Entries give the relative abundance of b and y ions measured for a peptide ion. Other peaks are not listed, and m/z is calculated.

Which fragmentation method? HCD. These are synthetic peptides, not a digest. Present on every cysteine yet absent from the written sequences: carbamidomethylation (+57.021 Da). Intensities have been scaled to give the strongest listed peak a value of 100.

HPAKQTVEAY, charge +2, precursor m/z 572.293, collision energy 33
182.081	100	y1
235.119	61	b2
253.118	51	y2
281.658	2	b5^2
306.156	5	b3
332.182	8	b6^2
381.716	12	b7^2
382.161	8	y3
419.719	1	y7^2
434.251	4	b4
446.238	23	b8^2
481.756	33	b9^2
503.764	26	y9^2
562.310	10	b5
663.357	11	b6
762.426	21	b7
838.430	5	y7
891.468	17	b8
909.468	8	y8
962.505	9	b9
1006.520	34	y9

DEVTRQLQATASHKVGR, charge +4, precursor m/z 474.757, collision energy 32
175.119	88	y1
232.140	9	y2
245.077	55	b2
298.685	12	y5^2
331.209	12	y3
342.201	13	y6^2
377.720	10	y7^2
428.243	20	y8^2
459.304	15	y4
463.762	23	y9^2
518.294	62	y14^3
551.317	100	y15^3
596.363	16	y5
683.395	12	y6
754.432	7	y7

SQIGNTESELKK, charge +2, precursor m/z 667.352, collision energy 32
147.113	8	y1
216.098	100	b2
275.208	7	y2
329.182	7	b3
386.203	2	b4
388.292	7	y3
474.753	1	y8^2
503.264	3	y9^2
517.334	3	y4
559.806	12	y10^2
604.366	10	y5
733.409	6	y6
834.457	10	y7
948.500	12	y8
1005.521	65	y9
1118.605	44	y10

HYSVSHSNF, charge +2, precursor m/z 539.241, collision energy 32
166.086	9	y1
280.129	13	y2
301.130	100	b2
356.164	60	b6^2
367.161	6	y3
388.162	12	b3
399.680	56	b7^2
456.702	45	b8^2
487.230	10	b4
504.220	22	y4
574.262	49	b5
591.252	21	y5
690.321	6	y6
711.321	13	b6
777.353	48	y7
798.353	7	b7
940.416	37	y8

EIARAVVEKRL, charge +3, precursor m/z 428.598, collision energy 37
132.102	1	y1
243.134	3	b2
288.203	12	y2
322.708	5	y5^2
416.298	78	y3
470.272	7	b4
485.811	8	y8^2
521.330	97	y9^2
541.309	14	b5
545.341	100	y4
576.846	3	b10^2
577.872	22	y10^2
640.378	13	b6
644.409	75	y5
739.446	6	b7
743.477	9	y6
814.515	9	y7

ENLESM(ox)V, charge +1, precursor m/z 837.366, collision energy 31
244.093	42	b2
265.122	46	y2
352.154	100	y3
357.177	45	b3
481.196	17	y4
486.219	29	b4
573.251	29	b5
594.280	23	y5
720.287	23	b6

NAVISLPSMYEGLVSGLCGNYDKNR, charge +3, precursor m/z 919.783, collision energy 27
175.119	4	y1
186.087	11	b2
285.156	51	b3
398.240	7	b4
417.257	5	y3
598.356	3	b6
691.828	2	y12^2
809.390	2	y6
913.481	2	b9
922.933	5	y16^2
1026.442	3	y8
1031.970	5	y18^2
1080.496	100	y19^2
1137.038	15	y20^2
1180.554	48	y21^2
1196.548	4	y10
1237.096	45	y22^2
1283.580	9	y11
1286.630	6	y23^2
1382.648	5	y12
1552.754	3	y14
1681.796	2	y15

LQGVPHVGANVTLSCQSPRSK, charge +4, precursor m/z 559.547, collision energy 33
147.113	22	y1
234.145	2	y2
242.150	43	b2
299.171	9	b3
390.246	3	y3
431.714	12	y7^2
475.230	34	y8^2
487.299	32	y4
531.772	21	y9^2
574.331	53	y5
580.965	18	y16^3
582.296	32	y10^2
613.316	93	y17^3
631.830	7	y11^2
632.352	10	b6
646.339	3	y18^3
665.346	13	y19^3
688.851	4	y12^2
697.025	4	b20^3
702.389	58	y6
752.880	47	y14^2
802.415	37	y15^2
831.425	14	b16^2
862.420	46	y7
870.944	16	y16^2
919.471	33	y17^2
949.452	100	y8
1062.536	36	y9
1163.584	23	y10

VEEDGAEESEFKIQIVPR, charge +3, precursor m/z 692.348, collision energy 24
175.119	1	y1
229.118	38	b2
272.172	4	y2
306.695	1	y5^2
358.161	5	b3
363.237	1	y6^2
371.240	3	y3
427.285	1	y7^2
473.188	4	b4
484.324	3	y4
500.819	3	y8^2
530.209	1	b5
565.340	1	y9^2
601.246	2	b6
608.856	9	y10^2
612.383	5	y5
673.377	10	y11^2
725.467	4	y6
730.289	1	b7
732.330	1	b13^2
737.899	16	y12^2
773.417	7	y13^2
796.360	1	b14^2
801.928	25	y14^2
852.902	1	b15^2
853.562	1	y7
859.441	31	y15^2
902.436	1	b16^2
923.963	100	y16^2
950.962	1	b17^2
988.484	22	y17^2
1000.630	1	y8
1075.406	1	b10
1129.673	1	y9
1216.705	1	y10
1222.475	1	b11
1345.747	1	y11

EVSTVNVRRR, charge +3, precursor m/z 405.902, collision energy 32
175.119	27	y1
229.118	2	b2
293.698	2	y4^2
331.220	1	y2
350.720	8	y5^2
400.254	23	y6^2
450.778	26	y7^2
494.294	100	y8^2
521.294	1	b9^2
543.828	5	y9^2

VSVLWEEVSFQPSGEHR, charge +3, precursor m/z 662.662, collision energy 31
175.119	7	y1
187.108	12	b2
286.176	9	b3
312.178	9	y2
341.667	11	y6^2
399.260	5	b4
441.220	1	y3
479.230	1	y8^2
498.242	5	y4
522.747	2	y9^2
572.281	3	y10^2
585.274	7	y5
636.802	3	y11^2
682.327	100	y6
701.323	4	y12^2
714.382	2	b6
794.363	12	y13^2
810.385	15	y7
843.425	4	b7
850.905	5	y14^2
900.439	2	y15^2
942.493	1	b8
943.955	2	y16^2
957.454	12	y8
1044.486	28	y9
1143.554	7	y10
1272.597	6	y11
1401.639	4	y12

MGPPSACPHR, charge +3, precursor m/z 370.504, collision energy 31
175.119	39	y1
189.069	10	b2
205.119	7	y3^2
285.134	2	y4^2
286.122	7	b3
312.178	8	y2
364.169	8	y6^2
409.231	59	y3
412.695	63	y7^2
461.222	20	y8^2
569.261	18	y4
640.298	33	y5
727.330	69	y6
824.383	100	y7

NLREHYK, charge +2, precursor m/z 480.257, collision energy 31
147.113	38	y1
228.134	3	b2
310.176	39	y2
325.672	33	b5^2
366.693	1	y5^2
384.235	6	b3
407.204	13	b6^2
423.235	4	y6^2
447.235	5	y3
513.278	13	b4
576.278	2	y4
650.337	100	b5
732.379	8	y5
813.400	34	b6
845.463	2	y6

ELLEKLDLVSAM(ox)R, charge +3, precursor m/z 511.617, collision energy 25
175.119	1	y1
197.099	1	y3^2
240.615	10	y4^2
243.134	8	b2
290.150	8	y5^2
322.154	4	y2
346.692	2	y6^2
356.218	1	b3
393.191	11	y3
421.237	1	b7^2
477.779	1	b8^2
480.223	100	y4
485.261	1	b4
524.795	7	y9^2
527.313	1	b9^2
570.829	1	b10^2
579.292	20	y5
589.316	11	y10^2
645.858	31	y11^2
692.376	3	y6
702.400	2	y12^2
726.440	1	b6
807.403	3	y7
841.467	3	b7
920.487	2	y8
954.551	8	b8
1053.619	1	b9